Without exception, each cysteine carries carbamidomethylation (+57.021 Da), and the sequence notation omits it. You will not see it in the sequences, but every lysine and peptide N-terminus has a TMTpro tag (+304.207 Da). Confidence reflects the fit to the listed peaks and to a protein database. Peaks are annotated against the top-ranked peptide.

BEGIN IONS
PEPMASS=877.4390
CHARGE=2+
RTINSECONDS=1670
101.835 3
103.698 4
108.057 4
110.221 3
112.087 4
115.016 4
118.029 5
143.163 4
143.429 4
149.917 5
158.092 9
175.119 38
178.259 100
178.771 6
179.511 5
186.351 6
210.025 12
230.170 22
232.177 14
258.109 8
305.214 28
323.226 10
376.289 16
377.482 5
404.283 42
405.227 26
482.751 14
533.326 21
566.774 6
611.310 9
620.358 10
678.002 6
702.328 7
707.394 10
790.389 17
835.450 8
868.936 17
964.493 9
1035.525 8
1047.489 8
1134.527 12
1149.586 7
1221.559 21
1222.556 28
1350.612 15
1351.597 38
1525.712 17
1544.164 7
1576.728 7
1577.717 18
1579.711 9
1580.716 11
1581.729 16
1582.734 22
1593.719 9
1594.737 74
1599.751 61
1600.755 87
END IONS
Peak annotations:
175.119  y1 +R
405.227  y3 +VM
790.389  y7
1047.489  y9 +QE
1134.527  y10 +S
1221.559  y11 +S
1350.612  y12 +E
404.283  b1 +V
533.326  b2 +E
620.358  b3 +S
707.394  b4 +S
835.450  b5 +Q
964.493  b6 +E
1035.525  b7 +A
1149.586  b8 +N
158.092  y1-NH3
702.328  y6-NH3
376.289  a1
868.936  prec-NH3 2+
112.087  Imm-R-NH3
305.214  whole tag
1222.556  y11 13C
Sequence: VESSQEANAEVMR
Certainty: 99%
Competing matches: none found
Modifications: only the fixed ones
Precursor error: -0.1 ppm
Explained intensity: 36%
Bond coverage: 10 of 12
Residues the ladder does not order: A9-E10, V11-M12

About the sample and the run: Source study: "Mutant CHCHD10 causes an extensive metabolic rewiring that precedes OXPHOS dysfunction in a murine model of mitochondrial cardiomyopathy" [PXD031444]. Organism(s): Mus musculus. Proteins were proteolysed with trypsin. Instrument: Orbitrap Fusion Lumos; fragmentation: HCD.